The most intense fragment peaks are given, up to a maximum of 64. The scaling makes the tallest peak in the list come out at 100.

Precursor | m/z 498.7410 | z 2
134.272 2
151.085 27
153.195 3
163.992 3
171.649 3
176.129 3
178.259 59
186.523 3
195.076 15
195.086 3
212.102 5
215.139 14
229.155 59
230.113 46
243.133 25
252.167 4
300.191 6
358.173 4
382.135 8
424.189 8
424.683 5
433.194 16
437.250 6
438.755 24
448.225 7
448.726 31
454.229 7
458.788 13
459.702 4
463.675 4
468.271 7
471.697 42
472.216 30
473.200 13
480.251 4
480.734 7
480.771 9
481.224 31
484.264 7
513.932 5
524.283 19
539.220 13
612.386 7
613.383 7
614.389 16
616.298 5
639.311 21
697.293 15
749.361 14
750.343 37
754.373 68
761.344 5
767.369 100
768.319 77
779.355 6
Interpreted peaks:
- y2 +PL, 229.155
- y3 +A, 300.191
- y4 +H, 437.250
- y5 +S, 524.283
- y6 +D, 639.311
- y7 +Q, 767.369
- b2 +TQ, 230.113
- b3 +Q, 358.173
- b4 +D, 473.200
- b6 +SH, 697.293
- b8++ +AP, 433.194
- y7-H2O, 749.361
- y7-NH3, 750.343
- b2-H2O, 212.102
- b8-H2O++, 424.189
- b8-NH3++, 424.683
Top hit: TQQDSHAPL (very strong, 99%)
Modified residues: none
Formula: C41H65N13O16
Monoisotopic mass: 995.4672 Da
Precursor mass error: +0.2 ppm
Matched intensity: 38%
Backbone bonds with an ion: 7 of 8
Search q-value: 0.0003
Protein match: ATP-dependent RNA helicase DHX30 (DHX30, Q7L2E3)
Residues: 211-219
Species: Homo sapiens
Precursor neutral mass: 995.467 Da
Order not shown by the fragments: T1-Q2

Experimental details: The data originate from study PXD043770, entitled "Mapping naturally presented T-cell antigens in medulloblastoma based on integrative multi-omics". Taxon: Homo sapiens. No digest: the peptides were measured without adding a protease. Acquisition details: instrument Orbitrap Fusion Lumos, fragmentation CID.